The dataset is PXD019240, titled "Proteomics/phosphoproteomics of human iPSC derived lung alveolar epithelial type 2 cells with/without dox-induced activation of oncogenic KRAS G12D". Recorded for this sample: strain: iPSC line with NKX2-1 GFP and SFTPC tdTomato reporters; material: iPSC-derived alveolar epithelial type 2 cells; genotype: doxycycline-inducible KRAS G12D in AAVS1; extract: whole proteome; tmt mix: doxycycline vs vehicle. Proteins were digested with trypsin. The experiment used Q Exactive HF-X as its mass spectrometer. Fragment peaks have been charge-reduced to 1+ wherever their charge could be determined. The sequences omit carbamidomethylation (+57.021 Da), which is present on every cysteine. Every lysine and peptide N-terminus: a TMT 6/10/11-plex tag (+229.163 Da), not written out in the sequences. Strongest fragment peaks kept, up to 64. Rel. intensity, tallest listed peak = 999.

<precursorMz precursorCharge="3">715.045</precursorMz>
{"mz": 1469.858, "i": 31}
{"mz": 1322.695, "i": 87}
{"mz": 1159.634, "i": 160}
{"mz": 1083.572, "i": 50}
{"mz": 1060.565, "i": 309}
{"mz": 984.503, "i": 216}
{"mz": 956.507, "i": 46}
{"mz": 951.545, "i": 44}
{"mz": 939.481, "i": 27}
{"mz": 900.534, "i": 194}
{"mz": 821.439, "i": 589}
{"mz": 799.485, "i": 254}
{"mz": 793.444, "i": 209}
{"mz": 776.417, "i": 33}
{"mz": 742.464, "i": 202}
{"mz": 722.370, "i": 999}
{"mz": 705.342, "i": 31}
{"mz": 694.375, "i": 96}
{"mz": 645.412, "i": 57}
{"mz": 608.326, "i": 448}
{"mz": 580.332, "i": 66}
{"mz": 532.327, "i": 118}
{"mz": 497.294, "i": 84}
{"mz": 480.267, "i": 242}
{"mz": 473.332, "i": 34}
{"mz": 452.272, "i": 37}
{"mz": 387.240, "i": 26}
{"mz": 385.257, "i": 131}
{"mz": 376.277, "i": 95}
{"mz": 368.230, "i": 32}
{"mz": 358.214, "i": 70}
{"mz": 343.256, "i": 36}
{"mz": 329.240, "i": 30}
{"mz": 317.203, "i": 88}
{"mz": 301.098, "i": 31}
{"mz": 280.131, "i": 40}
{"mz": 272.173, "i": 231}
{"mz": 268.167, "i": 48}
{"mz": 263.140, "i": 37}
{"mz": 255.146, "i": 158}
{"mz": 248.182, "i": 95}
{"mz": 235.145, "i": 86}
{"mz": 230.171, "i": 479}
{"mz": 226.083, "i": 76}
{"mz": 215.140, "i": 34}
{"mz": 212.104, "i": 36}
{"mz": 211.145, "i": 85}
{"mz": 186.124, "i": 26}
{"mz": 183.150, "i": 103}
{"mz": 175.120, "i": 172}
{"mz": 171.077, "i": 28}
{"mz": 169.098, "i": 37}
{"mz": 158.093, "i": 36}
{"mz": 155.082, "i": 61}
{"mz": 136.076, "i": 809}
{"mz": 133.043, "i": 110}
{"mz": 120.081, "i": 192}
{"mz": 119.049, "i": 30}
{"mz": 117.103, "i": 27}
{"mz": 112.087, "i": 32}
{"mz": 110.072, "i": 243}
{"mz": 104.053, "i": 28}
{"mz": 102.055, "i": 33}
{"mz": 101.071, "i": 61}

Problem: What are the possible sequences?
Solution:
- SYQNVYVCTGPLFLPR (confidence 0.99)

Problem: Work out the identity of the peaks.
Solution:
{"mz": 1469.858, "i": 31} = ?
{"mz": 1322.695, "i": 87} = y11
{"mz": 1159.634, "i": 160} = y10
{"mz": 1083.572, "i": 50} = b7
{"mz": 1060.565, "i": 309} = y9
{"mz": 984.503, "i": 216} = b6
{"mz": 956.507, "i": 46} = a6
{"mz": 951.545, "i": 44} = ?
{"mz": 939.481, "i": 27} = ?
{"mz": 900.534, "i": 194} = y8
{"mz": 821.439, "i": 589} = b5
{"mz": 799.485, "i": 254} = y7
{"mz": 793.444, "i": 209} = a5
{"mz": 776.417, "i": 33} = ?
{"mz": 742.464, "i": 202} = y6
{"mz": 722.370, "i": 999} = b4
{"mz": 705.342, "i": 31} = b4-NH3
{"mz": 694.375, "i": 96} = a4
{"mz": 645.412, "i": 57} = y5
{"mz": 608.326, "i": 448} = b3
{"mz": 580.332, "i": 66} = a3
{"mz": 532.327, "i": 118} = y4
{"mz": 497.294, "i": 84} = ?
{"mz": 480.267, "i": 242} = b2
{"mz": 473.332, "i": 34} = ?
{"mz": 452.272, "i": 37} = a2
{"mz": 387.240, "i": 26} = ?
{"mz": 385.257, "i": 131} = y3
{"mz": 376.277, "i": 95} = ?
{"mz": 368.230, "i": 32} = y3-NH3
{"mz": 358.214, "i": 70} = PLF internal
{"mz": 343.256, "i": 36} = ?
{"mz": 329.240, "i": 30} = ?
{"mz": 317.203, "i": 88} = b1
{"mz": 301.098, "i": 31} = ?
{"mz": 280.131, "i": 40} = ?
{"mz": 272.173, "i": 231} = y2
{"mz": 268.167, "i": 48} = GPL internal
{"mz": 263.140, "i": 37} = VY internal
{"mz": 255.146, "i": 158} = y2-NH3
{"mz": 248.182, "i": 95} = ?
{"mz": 235.145, "i": 86} = VY-CO internal
{"mz": 230.171, "i": 479} = whole tag
{"mz": 226.083, "i": 76} = ?
{"mz": 215.140, "i": 34} = ?
{"mz": 212.104, "i": 36} = ?
{"mz": 211.145, "i": 85} = PL internal
{"mz": 186.124, "i": 26} = ?
{"mz": 183.150, "i": 103} = PL-CO internal
{"mz": 175.120, "i": 172} = y1
{"mz": 171.077, "i": 28} = ?
{"mz": 169.098, "i": 37} = ?
{"mz": 158.093, "i": 36} = y1-NH3
{"mz": 155.082, "i": 61} = GP internal
{"mz": 136.076, "i": 809} = imm. Y
{"mz": 133.043, "i": 110} = imm. C(cam)
{"mz": 120.081, "i": 192} = imm. F
{"mz": 119.049, "i": 30} = ?
{"mz": 117.103, "i": 27} = ?
{"mz": 112.087, "i": 32} = imm. R-NH3
{"mz": 110.072, "i": 243} = ?
{"mz": 104.053, "i": 28} = ?
{"mz": 102.055, "i": 33} = ?
{"mz": 101.071, "i": 61} = imm. Q

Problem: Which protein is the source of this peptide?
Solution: Endonuclease G, mitochondrial (ENDOG, Q14249), residues 189 to 204.

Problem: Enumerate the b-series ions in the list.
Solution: b1, b2, b3, b4, b5, b6 and b7.